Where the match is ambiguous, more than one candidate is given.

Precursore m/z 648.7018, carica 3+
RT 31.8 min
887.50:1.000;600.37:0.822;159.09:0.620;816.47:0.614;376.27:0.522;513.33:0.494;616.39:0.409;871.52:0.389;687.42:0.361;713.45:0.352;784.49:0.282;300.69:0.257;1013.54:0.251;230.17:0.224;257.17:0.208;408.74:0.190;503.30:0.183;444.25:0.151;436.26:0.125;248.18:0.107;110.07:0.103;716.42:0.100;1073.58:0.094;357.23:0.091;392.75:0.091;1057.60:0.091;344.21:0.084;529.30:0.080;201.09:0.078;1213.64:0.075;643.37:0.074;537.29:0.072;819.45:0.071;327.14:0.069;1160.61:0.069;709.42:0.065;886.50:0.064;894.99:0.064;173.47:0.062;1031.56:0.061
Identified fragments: Imm-H at 110.07, Imm-W at 159.09, AE internal at 201.09, intact tag at 230.17, y2++ at 257.17, y3++ at 300.69, y4++ at 357.23, y1 at 376.27, y5++ at 392.75, y6++ at 436.26, b3 at 503.30, y2 at 513.33, y7++ at 529.30, y3 at 600.37, b4 at 616.39, b5 at 687.42, y4 at 713.45, y5 at 784.49, b6 at 816.47, y6 at 871.52, b7 at 887.50, y7 at 1057.60, b8 at 1073.58, b9 at 1160.61, b10-H2O at 1213.64
Rank 1: [TMT6plex]-TTAIAEAWSALSHK[TMT6plex] - high
Modified residues: a TMT 6/10/11-plex tag on the N-terminus and a TMT 6/10/11-plex tag on K14; Elemental formula: C82[13C]8H144N20[15N]2O25; Theoretical neutral mass: 1943.0882 Da; Precursor mass error: -2.4 ppm; Matched intensity: 84%; Protein's organism: Chaetomium thermophilum; Observed mass: 1943.084 Da; Termini: one end was not made by the enzyme; Residues the ladder does not order: T1-A3

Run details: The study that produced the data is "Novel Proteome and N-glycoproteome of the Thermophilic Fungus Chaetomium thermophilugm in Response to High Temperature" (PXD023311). Biological source: Thermochaetoides thermophila. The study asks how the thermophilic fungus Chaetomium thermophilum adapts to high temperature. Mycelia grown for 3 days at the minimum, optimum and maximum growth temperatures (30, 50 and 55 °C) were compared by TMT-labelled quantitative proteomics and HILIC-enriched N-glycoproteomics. Digestion protease: trypsin. These are HCD spectra acquired on Q Exactive Plus.